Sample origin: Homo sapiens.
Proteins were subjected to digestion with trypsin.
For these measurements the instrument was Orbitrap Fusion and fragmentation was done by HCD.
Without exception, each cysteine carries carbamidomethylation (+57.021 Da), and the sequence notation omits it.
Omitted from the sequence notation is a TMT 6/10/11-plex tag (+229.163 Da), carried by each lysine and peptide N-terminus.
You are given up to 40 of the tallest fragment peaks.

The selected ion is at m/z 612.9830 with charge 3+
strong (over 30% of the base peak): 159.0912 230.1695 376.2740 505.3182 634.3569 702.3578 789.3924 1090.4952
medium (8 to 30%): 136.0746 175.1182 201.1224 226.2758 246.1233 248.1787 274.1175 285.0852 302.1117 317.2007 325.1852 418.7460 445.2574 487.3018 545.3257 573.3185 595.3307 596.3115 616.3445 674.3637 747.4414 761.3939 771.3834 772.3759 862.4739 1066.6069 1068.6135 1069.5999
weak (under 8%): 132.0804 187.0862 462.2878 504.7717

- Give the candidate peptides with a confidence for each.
  SQQESWDLEEK
Chance of being right: 99%

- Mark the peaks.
  159.0912 [immonium W], 230.1695 [cleaved tag], 246.1233 [int. SW-CO], 274.1175 [int. SW], 302.1117 [int. WD], 317.2007 [b1], 376.2740 [y1], 445.2574 [b2], 487.3018 [y2-H2O], 505.3182 [y2], 545.3257 [a3], 573.3185 [b3], 616.3445 [y3-H2O], 634.3569 [y3], 674.3637 [a4], 702.3578 [b4], 747.4414 [y4], 761.3939 [a5], 771.3834 [b5-H2O], 789.3924 [b5], 862.4739 [y5], 1090.4952 [b7]

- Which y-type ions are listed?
  y1, y2, y3, y4 and y5.

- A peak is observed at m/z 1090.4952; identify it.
  Ion b7 is the peak at m/z 1090.4952: the first 7 residues (SQQESWD), charge 1+.

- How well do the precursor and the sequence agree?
  That is an error of -1.9 ppm, since the calculated m/z is 612.9842.